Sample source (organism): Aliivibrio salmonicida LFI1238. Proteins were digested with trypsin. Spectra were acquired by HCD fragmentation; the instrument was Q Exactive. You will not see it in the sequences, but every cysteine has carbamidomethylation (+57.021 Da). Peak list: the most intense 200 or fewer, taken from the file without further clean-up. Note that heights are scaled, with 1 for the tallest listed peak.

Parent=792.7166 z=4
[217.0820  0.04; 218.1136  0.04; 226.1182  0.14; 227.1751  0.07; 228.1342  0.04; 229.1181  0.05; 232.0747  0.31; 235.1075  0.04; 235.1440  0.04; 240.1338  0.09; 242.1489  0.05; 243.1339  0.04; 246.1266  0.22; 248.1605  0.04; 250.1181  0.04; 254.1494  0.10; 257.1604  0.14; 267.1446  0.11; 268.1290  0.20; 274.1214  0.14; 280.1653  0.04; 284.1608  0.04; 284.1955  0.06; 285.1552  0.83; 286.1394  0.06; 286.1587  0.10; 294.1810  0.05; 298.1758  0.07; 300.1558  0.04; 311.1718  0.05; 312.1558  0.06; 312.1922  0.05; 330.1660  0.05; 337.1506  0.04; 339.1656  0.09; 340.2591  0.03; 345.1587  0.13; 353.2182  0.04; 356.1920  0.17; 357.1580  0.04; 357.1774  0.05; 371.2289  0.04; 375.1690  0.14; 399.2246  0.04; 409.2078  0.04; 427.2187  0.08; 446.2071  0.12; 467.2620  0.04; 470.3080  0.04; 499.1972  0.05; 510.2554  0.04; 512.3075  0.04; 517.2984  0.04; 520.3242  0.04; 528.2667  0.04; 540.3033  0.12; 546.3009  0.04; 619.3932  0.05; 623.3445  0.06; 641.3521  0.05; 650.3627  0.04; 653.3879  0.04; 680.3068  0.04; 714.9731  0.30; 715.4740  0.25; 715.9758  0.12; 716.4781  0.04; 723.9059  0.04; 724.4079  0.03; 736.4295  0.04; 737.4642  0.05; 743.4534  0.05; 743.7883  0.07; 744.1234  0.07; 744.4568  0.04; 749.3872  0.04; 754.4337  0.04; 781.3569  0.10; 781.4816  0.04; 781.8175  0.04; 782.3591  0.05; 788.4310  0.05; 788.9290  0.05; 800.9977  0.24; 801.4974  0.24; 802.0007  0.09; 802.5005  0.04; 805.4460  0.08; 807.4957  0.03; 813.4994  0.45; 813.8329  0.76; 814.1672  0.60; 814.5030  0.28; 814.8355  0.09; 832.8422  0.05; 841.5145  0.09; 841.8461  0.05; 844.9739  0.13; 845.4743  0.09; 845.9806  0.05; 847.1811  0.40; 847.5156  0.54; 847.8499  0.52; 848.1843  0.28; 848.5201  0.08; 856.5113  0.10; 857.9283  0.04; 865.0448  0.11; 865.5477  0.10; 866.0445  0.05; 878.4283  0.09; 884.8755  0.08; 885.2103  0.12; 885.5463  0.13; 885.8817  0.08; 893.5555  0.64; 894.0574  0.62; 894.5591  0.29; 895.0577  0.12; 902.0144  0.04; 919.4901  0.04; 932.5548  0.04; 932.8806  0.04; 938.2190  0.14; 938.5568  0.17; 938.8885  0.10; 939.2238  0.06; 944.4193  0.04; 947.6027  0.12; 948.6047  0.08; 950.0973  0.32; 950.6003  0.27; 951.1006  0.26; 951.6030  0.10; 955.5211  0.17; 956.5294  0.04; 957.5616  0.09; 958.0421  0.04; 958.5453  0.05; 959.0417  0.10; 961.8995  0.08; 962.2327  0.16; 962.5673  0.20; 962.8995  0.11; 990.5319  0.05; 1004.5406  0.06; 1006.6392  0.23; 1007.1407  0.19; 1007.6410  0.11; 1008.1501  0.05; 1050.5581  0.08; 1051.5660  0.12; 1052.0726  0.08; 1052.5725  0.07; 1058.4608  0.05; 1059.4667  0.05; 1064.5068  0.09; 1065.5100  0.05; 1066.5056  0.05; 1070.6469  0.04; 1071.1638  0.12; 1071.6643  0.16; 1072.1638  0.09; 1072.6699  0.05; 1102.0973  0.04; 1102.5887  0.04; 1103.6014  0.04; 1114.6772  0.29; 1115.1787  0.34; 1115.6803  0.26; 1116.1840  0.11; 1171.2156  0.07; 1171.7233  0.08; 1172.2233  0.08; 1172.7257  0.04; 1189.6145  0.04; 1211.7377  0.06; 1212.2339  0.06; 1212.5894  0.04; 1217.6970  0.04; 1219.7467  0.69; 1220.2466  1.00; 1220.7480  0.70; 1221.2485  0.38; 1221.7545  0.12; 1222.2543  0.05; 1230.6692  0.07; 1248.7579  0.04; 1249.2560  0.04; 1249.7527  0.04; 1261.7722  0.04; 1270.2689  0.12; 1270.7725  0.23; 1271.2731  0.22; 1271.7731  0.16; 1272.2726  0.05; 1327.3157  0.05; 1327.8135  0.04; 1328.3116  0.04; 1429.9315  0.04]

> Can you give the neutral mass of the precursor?
3166.837 Da. Working: subtract the proton mass 1.00728 from the m/z, then multiply by 4.

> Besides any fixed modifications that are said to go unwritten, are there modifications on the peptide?
Negative.

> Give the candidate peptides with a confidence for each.
NGLACITPLSELIGKGDLVIRPLPGLPVVR - 99%

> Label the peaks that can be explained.
470.3080 -> y4, 737.4642 -> y7, 947.6027 -> y9, 714.9731 -> y13 2+, 800.9977 -> y15 2+, 865.0448 -> y16 2+, 893.5555 -> y17 2+, 950.0973 -> y18 2+, 1006.6392 -> y19 2+, 1071.1638 -> y20 2+, 1114.6772 -> y21 2+, 743.4534 -> y21 3+, 1171.2156 -> y22 2+, 1219.7467 -> y23 2+, 813.4994 -> y23 3+, 1270.2689 -> y24 2+, 847.1811 -> y24 3+, 884.8755 -> y25 3+, 938.2190 -> y26 3+, 961.8995 -> y27 3+, 285.1552 -> b3, 356.1920 -> b4, 267.1446 -> b3-H2O, 268.1290 -> b3-NH3, 339.1656 -> b4-NH3, 499.1972 -> b5-NH3, 257.1604 -> a3, 217.0820 -> internal SE, 227.1751 -> internal LI, 229.1181 -> internal DL, 232.0747 -> internal AC, 242.1489 -> internal GLA, 243.1339 -> internal EL, 246.1266 -> internal CI-CO, 274.1214 -> internal CI, 280.1653 -> internal PLS-H2O, 284.1955 -> internal LIG, 286.1394 -> internal GDL, 294.1810 -> internal ITP-H2O, 298.1758 -> internal PLS, 312.1558 -> internal LSE-H2O, 312.1922 -> internal ITP, 330.1660 -> internal LSE, 345.1587 -> internal LAC, 357.1580 -> internal CIT-H2O, 375.1690 -> internal CIT, 399.2246 -> internal TPLS, 427.2187 -> internal PLSE, 446.2071 -> internal ACIT, 540.3033 -> internal PLSEL, 653.3879 -> internal PLSELI, 286.1587 -> b3 isotope, 715.4740 -> y13 2+ isotope, 715.9758 -> y13 2+ 2nd isotope, 716.4781 -> y13 2+ 3rd isotope, 743.7883 -> y21 3+ isotope, 744.1234 -> y21 3+ 2nd isotope, 744.4568 -> y21 3+ 3rd isotope, 801.4974 -> y15 2+ isotope, 802.0007 -> y15 2+ 2nd isotope, 802.5005 -> y15 2+ 3rd isotope, 813.8329 -> y23 3+ isotope, 814.1672 -> y23 3+ 2nd isotope, 814.5030 -> y23 3+ 3rd isotope, 847.5156 -> y24 3+ isotope, 847.8499 -> y24 3+ 2nd isotope, 848.1843 -> y24 3+ 3rd isotope, 865.5477 -> y16 2+ isotope, 866.0445 -> y16 2+ 2nd isotope, 885.2103 -> y25 3+ isotope, 885.5463 -> y25 3+ 2nd isotope, 885.8817 -> y25 3+ 3rd isotope, 894.0574 -> y17 2+ isotope, 894.5591 -> y17 2+ 2nd isotope, 895.0577 -> y17 2+ 3rd isotope, 938.5568 -> y26 3+ isotope, 938.8885 -> y26 3+ 2nd isotope, 939.2238 -> y26 3+ 3rd isotope, 948.6047 -> y9 isotope, 950.6003 -> y18 2+ isotope, 951.1006 -> y18 2+ 2nd isotope, 951.6030 -> y18 2+ 3rd isotope, 962.2327 -> y27 3+ isotope, 962.5673 -> y27 3+ 2nd isotope, 962.8995 -> y27 3+ 3rd isotope, 1007.1407 -> y19 2+ isotope, 1007.6410 -> y19 2+ 2nd isotope, 1008.1501 -> y19 2+ 3rd isotope, 1071.6643 -> y20 2+ isotope, 1072.1638 -> y20 2+ 2nd isotope, 1072.6699 -> y20 2+ 3rd isotope, 1115.1787 -> y21 2+ isotope, 1115.6803 -> y21 2+ 2nd isotope, 1116.1840 -> y21 2+ 3rd isotope, 1171.7233 -> y22 2+ isotope, 1172.2233 -> y22 2+ 2nd isotope, 1172.7257 -> y22 2+ 3rd isotope, 1220.2466 -> y23 2+ isotope, 1220.7480 -> y23 2+ 2nd isotope, 1221.2485 -> y23 2+ 3rd isotope, 1270.7725 -> y24 2+ isotope, 1271.2731 -> y24 2+ 2nd isotope, 1271.7731 -> y24 2+ 3rd isotope

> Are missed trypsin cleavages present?
Cleavage did not occur after K15; the total is 1.